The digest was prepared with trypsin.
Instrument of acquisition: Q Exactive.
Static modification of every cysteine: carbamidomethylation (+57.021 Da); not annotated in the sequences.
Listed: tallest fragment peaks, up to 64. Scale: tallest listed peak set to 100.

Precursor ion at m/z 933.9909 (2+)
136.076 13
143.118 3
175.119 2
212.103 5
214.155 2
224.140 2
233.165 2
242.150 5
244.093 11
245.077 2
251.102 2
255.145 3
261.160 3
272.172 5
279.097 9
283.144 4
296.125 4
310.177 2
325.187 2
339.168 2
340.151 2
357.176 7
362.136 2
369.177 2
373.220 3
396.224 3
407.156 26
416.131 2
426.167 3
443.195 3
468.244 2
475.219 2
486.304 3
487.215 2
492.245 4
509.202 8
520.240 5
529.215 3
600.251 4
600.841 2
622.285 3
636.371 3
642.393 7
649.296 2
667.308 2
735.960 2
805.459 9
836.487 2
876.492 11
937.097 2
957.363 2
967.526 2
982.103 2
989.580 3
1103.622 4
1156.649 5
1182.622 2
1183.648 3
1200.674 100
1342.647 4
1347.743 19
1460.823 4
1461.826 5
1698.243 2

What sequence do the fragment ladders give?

The precursor m/z of 933.9909 at charge 2+ translates to a neutral mass of 1865.967 Da.

y series read C-terminus first; origin at water plus a proton (19.018):
y1 175.119: +156.101 = R
y2 272.172: +97.053 = P
y3 373.220: +101.048 = T
y4 486.304: +113.084 = L/I
y 642.393: +156.089 = a gap consistent with R, or G + V
y 805.459: +163.066 = Y
y 876.492: +71.033 = A
y 989.580: +113.088 = L/I
y 1103.622: +114.042 = N
y 1200.674: +97.052 = P
y 1347.743: +147.069 = F
y 1460.823: +113.080 = L/I
What is left from the last y ion to MH+: 406.15 = a gap that this step does not resolve

b series, read from the N-terminus, beginning at a proton (1.007):
b2 279.097: +278.090 = a gap consistent with D + Y, or F + M, or M + M(+15.99)
b3 407.156: +128.059 = Q
b4 520.240: +113.084 = L/I
b5 667.308: +147.068 = F

Result: (278.090 Da)QLFPNLAY(156.089 Da)LTPR, incomplete where a mass is shown. L = Leu or Ile.

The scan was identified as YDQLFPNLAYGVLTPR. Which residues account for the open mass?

278.090: YD, 278.090 by calculation
156.089: GV, 156.090 by calculation
Whole peptide: calculated 1865.968 Da, measured 1865.967.

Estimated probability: 0.99
Interpreted peaks:
136.076,imm Y
175.119,y1
212.103,int(PN)
214.155,int(QL-CO)
233.165,int(LF-CO)
242.150,int(QL)
244.093,int(DQ)
251.102,a2
255.145,y2-NH3
261.160,int(LF)
272.172,y2
279.097,b2
325.187,int(PNL)
357.176,int(DQL)
373.220,y3
396.224,int(PNLA)
407.156,b3
486.304,y4
492.245,a4
520.240,b4
600.841,y11++
642.393,y6
649.296,b5-H2O
667.308,b5
805.459,y7
876.492,y8
989.580,y9
1103.622,y10
1183.648,y11-NH3
1200.674,y11
1347.743,y12
1460.823,y13
1461.826,y13 M+1
Probable co-eluting peptide: GIESVTEMVDANTICNTMTVGGIVYK (3+, m/z 934.78): y2 310.177, y6 636.371, y8 836.487, y9 967.526, y11 1182.622, y12 1342.647